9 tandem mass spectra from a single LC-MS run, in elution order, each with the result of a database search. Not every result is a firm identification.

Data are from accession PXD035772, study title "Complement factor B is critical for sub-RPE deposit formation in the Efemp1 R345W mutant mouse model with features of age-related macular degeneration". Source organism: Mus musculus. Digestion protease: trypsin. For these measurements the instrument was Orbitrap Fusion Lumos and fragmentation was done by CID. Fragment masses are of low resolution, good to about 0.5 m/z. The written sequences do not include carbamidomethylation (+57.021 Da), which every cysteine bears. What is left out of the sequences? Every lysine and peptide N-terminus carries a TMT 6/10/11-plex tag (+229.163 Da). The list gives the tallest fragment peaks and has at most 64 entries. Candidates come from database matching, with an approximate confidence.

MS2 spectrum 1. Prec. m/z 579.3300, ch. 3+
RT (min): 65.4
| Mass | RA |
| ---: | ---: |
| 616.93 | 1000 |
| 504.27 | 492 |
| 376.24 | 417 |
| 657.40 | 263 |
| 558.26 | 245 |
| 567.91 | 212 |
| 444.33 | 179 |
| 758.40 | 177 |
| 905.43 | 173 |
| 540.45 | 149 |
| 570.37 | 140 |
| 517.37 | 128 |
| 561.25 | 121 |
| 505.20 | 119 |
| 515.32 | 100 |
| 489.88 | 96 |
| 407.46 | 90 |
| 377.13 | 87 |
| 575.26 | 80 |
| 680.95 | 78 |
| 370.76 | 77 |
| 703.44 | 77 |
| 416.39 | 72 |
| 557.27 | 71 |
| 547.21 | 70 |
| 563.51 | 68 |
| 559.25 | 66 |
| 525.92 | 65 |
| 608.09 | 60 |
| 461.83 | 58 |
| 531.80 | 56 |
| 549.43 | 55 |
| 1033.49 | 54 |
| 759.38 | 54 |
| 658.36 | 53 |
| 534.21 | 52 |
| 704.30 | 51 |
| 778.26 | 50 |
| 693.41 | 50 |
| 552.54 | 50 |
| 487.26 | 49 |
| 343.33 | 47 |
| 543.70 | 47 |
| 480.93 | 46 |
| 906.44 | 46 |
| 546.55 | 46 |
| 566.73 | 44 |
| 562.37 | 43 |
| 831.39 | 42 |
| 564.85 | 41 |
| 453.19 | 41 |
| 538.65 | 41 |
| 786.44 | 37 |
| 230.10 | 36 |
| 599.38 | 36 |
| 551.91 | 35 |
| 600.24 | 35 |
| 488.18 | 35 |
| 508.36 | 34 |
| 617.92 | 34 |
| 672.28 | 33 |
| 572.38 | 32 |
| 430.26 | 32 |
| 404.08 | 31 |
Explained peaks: {"y1": 376.24, "y1 M+1": 377.13, "y5 2+": 416.39, "b2": 430.26, "b6-H2O 2+": 444.33, "b6 2+": 453.19, "y2-NH3": 487.26, "y6 2+": 489.88, "y2": 504.27, "y2 M+1": 505.20, "b7 2+": 517.37, "y7 2+": 540.45, "y3-H2O": 557.27, "b3": 558.26, "b3 M+1": 559.25, "y3": 575.26, "b9 2+": 616.93, "b4": 657.40, "b4 M+1": 658.36, "b10 2+": 680.95, "y4": 703.44, "b5": 758.40, "b5 M+1": 759.38, "y5": 831.39, "b6": 905.43, "b6 M+1": 906.44, "b7": 1033.49}
Peptide: SLQVTM(+15.99)QQAQK
Estimated probability: 99%
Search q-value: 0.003
Order not fixed by the main ion series: S1-L2

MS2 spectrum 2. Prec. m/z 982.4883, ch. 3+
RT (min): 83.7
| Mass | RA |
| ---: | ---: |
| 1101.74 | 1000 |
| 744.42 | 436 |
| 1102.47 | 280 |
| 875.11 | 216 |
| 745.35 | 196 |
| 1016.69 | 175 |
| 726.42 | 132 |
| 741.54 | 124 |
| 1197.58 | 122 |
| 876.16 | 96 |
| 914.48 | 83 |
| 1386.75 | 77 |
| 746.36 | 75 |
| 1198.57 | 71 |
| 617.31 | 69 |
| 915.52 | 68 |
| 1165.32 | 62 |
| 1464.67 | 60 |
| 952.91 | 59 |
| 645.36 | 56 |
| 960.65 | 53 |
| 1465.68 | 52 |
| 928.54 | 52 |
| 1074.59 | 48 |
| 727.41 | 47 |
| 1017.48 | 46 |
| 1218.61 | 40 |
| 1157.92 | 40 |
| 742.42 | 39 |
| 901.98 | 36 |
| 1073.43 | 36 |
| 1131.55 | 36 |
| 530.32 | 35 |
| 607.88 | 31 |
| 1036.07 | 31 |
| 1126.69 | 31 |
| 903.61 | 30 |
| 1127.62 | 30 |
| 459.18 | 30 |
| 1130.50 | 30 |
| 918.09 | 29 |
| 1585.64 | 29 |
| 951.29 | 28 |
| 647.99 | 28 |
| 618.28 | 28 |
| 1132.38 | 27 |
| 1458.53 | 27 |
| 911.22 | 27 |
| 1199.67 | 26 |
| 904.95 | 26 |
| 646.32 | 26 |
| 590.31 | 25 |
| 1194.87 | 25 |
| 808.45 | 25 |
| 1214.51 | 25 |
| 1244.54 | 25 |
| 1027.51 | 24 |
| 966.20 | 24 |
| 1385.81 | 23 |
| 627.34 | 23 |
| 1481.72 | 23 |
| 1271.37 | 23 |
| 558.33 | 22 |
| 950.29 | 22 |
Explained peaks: {"b3": 558.33, "y6": 617.31, "y6 M+1": 618.28, "b4": 645.36, "b4 M+1": 646.32, "b5-H2O": 726.42, "y16 2+": 741.54, "b5": 744.42, "y8": 745.35, "y8 M+1": 746.36, "y19 2+": 875.11, "y20 2+": 903.61, "b7": 914.48, "y22 2+": 1016.69, "b8": 1027.51, "y24 2+": 1101.74, "b10": 1197.58, "b10 M+1": 1198.57, "y13": 1214.51, "b13": 1464.67, "b13 M+1": 1465.68, "y16": 1481.72}
Peptide: QTVSVP(+15.99)GP(+15.99)P(+15.99)GPP(+15.99)GPP(+15.99)GPP(+15.99)GAMGASAGQVR
Estimated probability: 65%
Close rivals: QTVSVP(+15.99)GP(+15.99)P(+15.99)GPP(+15.99)GPP(+15.99)GP(+15.99)PGAMGASAGQVR 5%

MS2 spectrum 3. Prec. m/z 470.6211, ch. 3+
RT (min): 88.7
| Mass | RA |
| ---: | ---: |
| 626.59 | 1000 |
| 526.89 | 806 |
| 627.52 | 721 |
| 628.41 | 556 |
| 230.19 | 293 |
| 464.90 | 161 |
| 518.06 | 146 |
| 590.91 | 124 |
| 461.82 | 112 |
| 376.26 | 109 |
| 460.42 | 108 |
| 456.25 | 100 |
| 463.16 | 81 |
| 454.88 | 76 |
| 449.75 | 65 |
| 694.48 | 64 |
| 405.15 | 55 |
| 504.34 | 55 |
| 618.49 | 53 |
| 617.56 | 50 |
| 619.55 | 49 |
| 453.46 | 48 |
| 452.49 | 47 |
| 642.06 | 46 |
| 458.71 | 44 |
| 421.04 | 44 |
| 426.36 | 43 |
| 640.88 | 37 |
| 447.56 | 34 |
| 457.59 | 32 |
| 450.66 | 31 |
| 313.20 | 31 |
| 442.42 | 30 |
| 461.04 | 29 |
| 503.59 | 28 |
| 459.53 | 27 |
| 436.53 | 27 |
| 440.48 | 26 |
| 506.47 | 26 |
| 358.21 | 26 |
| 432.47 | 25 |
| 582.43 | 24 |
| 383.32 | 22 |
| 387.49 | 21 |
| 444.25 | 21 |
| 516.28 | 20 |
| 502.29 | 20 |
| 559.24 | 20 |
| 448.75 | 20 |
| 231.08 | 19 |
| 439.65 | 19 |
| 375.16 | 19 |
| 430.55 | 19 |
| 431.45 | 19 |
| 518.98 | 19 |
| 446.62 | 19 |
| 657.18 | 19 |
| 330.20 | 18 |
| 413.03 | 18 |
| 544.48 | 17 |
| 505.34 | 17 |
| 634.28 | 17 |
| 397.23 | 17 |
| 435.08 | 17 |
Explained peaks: nothing assigned
Peptide: unidentified

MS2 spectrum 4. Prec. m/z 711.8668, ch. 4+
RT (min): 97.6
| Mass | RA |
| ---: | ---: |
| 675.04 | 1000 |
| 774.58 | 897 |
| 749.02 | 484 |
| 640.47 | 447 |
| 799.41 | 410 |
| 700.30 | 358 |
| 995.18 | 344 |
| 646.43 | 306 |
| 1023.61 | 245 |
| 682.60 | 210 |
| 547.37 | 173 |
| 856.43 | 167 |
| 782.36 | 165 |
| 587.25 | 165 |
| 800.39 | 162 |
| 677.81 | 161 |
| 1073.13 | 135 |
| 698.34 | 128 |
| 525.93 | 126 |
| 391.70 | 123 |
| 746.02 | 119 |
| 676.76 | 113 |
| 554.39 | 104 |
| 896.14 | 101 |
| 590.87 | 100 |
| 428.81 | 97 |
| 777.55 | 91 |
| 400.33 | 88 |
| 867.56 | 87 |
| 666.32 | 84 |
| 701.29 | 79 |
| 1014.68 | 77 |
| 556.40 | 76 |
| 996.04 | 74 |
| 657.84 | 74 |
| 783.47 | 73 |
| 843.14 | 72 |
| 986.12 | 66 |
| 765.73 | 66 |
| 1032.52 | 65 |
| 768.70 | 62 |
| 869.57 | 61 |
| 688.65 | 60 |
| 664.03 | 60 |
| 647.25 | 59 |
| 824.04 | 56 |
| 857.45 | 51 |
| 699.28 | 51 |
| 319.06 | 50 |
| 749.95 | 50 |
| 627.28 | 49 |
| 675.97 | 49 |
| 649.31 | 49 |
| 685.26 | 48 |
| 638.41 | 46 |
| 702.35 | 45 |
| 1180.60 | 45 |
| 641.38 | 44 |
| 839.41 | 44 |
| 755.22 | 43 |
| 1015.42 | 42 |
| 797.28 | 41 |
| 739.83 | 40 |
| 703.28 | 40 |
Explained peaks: {"y3": 319.06, "y8 2+": 391.70, "b6 2+ or y4-H2O": 400.33, "b7 2+": 428.81, "y11 2+": 525.93, "y12 2+": 554.39, "b4": 587.25, "y14 2+": 646.43, "y15-NH3 2+ or y15-H2O 2+": 666.32, "y15 2+": 675.04, "b13 2+": 677.81, "y7": 685.26, "b5": 700.30, "b15-H2O 2+": 739.83, "y17 2+": 746.02, "b15 2+": 749.02, "y18 2+": 774.58, "b16 2+": 777.55, "y8": 782.36, "y8 M+1": 783.47, "b6": 799.41, "b6 M+1": 800.39, "y19 2+": 824.04, "b7": 856.43, "b7 M+1": 857.45, "y20 2+": 867.56, "b18 2+": 869.57, "y21 2+": 896.14, "y23 2+": 995.18, "y24 2+": 1023.61, "y25 2+": 1073.13, "b11-H2O": 1180.60}
Peptide: GENGIVGPTGSVGAAGPSGPNGPP(+15.99)GPVGSR
Estimated probability: 70%

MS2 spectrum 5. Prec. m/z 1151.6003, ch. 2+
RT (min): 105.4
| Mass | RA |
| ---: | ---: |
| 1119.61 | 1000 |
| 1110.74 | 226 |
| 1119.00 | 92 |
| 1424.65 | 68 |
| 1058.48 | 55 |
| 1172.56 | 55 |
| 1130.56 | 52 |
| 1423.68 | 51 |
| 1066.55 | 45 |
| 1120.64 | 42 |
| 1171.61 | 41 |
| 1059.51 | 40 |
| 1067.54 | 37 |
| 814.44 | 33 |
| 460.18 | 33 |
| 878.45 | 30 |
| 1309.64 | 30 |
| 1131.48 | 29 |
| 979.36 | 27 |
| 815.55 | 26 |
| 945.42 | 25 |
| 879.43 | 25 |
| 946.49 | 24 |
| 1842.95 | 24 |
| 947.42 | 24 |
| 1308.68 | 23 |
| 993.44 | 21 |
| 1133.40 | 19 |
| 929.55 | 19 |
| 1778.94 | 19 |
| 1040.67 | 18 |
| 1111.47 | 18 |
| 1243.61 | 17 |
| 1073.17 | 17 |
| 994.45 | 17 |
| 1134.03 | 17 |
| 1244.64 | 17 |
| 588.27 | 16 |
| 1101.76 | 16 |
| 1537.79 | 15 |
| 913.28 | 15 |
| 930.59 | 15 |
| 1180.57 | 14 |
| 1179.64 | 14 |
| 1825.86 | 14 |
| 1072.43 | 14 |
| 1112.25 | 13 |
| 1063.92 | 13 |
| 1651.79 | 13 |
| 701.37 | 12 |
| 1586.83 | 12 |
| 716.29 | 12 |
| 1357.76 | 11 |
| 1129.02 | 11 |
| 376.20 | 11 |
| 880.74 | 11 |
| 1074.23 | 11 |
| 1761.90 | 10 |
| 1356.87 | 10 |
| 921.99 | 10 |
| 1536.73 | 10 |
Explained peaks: {"y1": 376.20, "b2": 460.18, "y5": 878.45, "b6": 945.42, "y6": 993.44, "b7": 1058.48, "b7 M+1": 1059.51, "y7": 1130.56, "y7 M+1": 1131.48, "b8": 1171.61, "b9": 1308.68, "b10": 1423.68, "b11": 1536.73}
Peptide: DDQQTQLIHDLNM(+15.99)QK isolated at M+1
Estimated probability: 45%
Close rivals: DDQQTQLIHDLN(+0.98)M(+15.99)QK 25%; DDQQTQ(+0.98)LIHDLNM(+15.99)QK 15%

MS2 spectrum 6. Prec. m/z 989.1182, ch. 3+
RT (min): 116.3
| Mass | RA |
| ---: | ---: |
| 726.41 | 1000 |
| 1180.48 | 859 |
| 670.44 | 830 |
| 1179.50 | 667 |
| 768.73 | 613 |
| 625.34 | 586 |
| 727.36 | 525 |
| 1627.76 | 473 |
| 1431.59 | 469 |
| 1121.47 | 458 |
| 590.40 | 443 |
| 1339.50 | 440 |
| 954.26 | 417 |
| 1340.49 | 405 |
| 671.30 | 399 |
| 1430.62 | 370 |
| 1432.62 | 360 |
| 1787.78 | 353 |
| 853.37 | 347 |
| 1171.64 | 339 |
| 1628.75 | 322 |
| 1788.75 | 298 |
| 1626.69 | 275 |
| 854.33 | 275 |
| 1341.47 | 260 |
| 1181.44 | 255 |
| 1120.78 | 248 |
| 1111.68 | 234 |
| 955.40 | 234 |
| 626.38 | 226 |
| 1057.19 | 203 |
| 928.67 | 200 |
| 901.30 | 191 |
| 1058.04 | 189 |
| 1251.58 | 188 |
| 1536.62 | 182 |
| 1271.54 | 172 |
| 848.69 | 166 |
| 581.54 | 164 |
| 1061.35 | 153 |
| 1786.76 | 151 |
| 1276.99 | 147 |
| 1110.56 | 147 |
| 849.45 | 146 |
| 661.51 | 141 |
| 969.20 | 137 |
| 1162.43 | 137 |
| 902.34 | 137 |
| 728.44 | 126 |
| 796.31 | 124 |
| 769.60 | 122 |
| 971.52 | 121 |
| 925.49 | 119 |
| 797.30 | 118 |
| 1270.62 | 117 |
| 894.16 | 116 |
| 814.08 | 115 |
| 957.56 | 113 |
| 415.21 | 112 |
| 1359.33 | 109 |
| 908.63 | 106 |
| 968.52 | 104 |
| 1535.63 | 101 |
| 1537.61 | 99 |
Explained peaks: {"b2": 415.21, "y12 2+": 590.40, "b4": 625.34, "b4 M+1": 626.38, "y13 2+": 670.44, "b5": 726.41, "b5 M+1": 727.36, "y15 2+": 768.73, "y8": 796.31, "b13 2+": 814.08, "y16 2+": 848.69, "y9": 853.37, "b14 2+": 894.16, "y17 2+": 928.67, "y10": 954.26, "y10 M+1": 955.40, "b17 2+": 1057.19, "b9": 1110.56, "y21 2+": 1120.78, "y12": 1179.50, "b10": 1270.62, "y13": 1339.50, "y13 M+1": 1340.49, "b11": 1430.62, "y15": 1535.63, "b13": 1626.69, "b14": 1786.76}
Peptide: ANPITPTGECCPVCPQTGGGDTSFGR
Estimated probability: 90%
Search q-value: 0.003
Order not fixed by the main ion series: A1-N2, P3-I4, P6-E9, P12-V13, P15-Q16, G19-R26

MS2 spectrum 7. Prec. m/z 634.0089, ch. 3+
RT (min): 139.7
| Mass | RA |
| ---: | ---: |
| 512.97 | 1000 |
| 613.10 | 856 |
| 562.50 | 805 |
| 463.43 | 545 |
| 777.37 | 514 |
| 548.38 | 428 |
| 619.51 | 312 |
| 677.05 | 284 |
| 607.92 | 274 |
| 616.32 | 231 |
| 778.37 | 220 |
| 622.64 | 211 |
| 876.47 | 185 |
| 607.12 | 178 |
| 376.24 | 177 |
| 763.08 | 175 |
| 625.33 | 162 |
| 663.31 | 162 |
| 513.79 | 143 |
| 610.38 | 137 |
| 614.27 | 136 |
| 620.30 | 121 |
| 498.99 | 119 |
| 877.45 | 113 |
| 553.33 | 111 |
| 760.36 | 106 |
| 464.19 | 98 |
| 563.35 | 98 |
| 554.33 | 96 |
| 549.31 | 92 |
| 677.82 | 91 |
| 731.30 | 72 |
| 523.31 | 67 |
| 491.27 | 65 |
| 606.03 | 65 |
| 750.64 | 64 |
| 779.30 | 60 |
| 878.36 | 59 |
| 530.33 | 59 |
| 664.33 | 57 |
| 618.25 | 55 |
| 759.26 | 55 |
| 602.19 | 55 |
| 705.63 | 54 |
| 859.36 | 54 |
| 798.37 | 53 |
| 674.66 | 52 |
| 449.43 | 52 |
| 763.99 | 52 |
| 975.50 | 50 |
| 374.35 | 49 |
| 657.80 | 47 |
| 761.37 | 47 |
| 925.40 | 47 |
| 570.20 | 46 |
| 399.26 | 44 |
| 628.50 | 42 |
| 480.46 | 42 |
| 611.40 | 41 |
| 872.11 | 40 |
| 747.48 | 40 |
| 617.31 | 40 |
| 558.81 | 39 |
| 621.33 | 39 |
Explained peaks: {"y1": 376.24, "b5 2+": 463.43, "y2": 491.27, "b6 2+": 512.97, "y3-H2O": 530.33, "y3": 548.38, "y3 M+1": 549.31, "b2": 553.33, "b7 2+": 562.50, "b8-H2O 2+": 610.38, "b8 2+": 619.51, "y4": 663.31, "y4 M+1": 664.33, "b9 2+": 677.05, "y5-NH3": 760.36, "y5-NH3 M+1": 761.37, "b11 2+": 763.08, "y5": 777.37, "y5 M+1": 778.37, "y6": 876.47, "y6 M+1": 877.45, "b5": 925.40, "y7": 975.50}
Peptide: HWPFQVVNDGDK
Estimated probability: 99%
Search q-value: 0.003
Order not fixed by the main ion series: H1-W2, P3-Q5

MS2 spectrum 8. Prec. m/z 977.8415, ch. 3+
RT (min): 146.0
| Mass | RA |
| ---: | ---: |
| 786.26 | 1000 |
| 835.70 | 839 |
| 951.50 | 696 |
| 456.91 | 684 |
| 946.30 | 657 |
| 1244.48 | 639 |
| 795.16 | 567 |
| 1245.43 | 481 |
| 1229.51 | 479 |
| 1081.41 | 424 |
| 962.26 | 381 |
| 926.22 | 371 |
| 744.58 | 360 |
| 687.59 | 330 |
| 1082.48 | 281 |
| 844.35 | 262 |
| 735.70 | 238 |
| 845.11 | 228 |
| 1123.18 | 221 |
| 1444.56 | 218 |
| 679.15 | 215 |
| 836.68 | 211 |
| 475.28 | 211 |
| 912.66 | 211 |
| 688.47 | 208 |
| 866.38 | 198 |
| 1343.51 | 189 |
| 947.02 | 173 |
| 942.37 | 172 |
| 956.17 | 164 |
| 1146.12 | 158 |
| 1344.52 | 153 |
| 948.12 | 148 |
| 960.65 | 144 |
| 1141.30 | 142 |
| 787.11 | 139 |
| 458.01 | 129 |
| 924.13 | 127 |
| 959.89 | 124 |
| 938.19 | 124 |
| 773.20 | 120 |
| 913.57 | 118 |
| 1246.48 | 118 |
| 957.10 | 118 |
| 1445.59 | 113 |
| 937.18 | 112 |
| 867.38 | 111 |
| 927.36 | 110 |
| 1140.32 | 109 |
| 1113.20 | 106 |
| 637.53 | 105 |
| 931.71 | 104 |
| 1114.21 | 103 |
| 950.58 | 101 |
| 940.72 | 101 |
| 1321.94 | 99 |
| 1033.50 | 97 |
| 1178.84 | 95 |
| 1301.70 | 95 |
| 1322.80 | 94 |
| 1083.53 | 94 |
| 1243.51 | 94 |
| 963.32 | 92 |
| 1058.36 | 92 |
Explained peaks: {"b4 2+": 456.91, "y5": 475.28, "b7 2+": 637.53, "b9 2+": 744.58, "b10 2+": 795.16, "b11-H2O 2+": 835.70, "b11 2+": 844.35, "y8": 866.38, "y8 M+1": 867.38, "b4": 912.66, "b4 M+1": 913.57, "b12 2+": 926.22, "y17 2+": 959.89, "b14 2+": 1033.50, "y10": 1081.41, "y10 M+1": 1082.48, "b17 2+": 1229.51, "y11": 1244.48, "y11 M+1": 1245.43, "y12": 1343.51, "y12 M+1": 1344.52, "y13": 1444.56, "y13 M+1": 1445.59}
Peptide: LKPDTPYTITVYSQYP(+15.99)DGEGGR
Estimated probability: 60%

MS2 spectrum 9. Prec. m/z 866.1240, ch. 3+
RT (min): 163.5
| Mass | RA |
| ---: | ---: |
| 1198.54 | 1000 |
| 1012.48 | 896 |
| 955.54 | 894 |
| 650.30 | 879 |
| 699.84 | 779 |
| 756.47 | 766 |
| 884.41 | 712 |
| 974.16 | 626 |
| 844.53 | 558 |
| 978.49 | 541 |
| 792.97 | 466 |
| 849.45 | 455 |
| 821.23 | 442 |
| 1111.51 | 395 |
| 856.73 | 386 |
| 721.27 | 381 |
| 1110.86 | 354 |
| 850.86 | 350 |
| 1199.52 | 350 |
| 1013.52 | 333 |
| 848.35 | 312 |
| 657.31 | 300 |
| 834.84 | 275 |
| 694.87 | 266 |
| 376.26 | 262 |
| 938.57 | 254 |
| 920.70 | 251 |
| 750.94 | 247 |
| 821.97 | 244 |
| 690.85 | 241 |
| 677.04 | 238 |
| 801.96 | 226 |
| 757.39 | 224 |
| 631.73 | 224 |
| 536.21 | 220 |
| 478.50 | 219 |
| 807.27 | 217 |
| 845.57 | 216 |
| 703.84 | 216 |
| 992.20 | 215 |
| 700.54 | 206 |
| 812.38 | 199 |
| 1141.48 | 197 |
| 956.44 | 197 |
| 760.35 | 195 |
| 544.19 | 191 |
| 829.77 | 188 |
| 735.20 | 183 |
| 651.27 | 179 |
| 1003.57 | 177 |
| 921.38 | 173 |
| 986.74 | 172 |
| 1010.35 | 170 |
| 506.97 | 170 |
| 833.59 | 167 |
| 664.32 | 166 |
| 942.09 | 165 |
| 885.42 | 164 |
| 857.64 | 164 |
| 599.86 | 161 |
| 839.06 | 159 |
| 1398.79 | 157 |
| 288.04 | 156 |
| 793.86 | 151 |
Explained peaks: {"y1": 376.26, "y2": 536.21, "b4": 544.19, "y8 2+": 599.86, "y3": 650.30, "y3 M+1": 651.27, "b5": 657.31, "b12-H2O 2+": 690.85, "b12 2+": 699.84, "y4": 721.27, "b6": 756.47, "b6 M+1": 757.39, "y11 2+": 792.97, "y12-H2O 2+": 812.38, "y12 2+": 821.23, "y5": 849.45, "y13 2+": 856.73, "b7": 884.41, "b7 M+1": 885.42, "y14 2+": 921.38, "b16 2+ or b8-NH3": 938.57, "b8": 955.54, "b8 M+1": 956.44, "b17 2+": 974.16, "y6": 978.49, "b9": 1012.48, "b9 M+1": 1013.52, "b19 2+": 1111.51, "y7": 1141.48, "y8": 1198.54, "y8 M+1": 1199.52, "b12": 1398.79}
Peptide: AGSVLVQAGPW(+3.99)VGYEQANCK
Estimated probability: 85%
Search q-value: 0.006
Order not fixed by the main ion series: A1-V4, P10-V12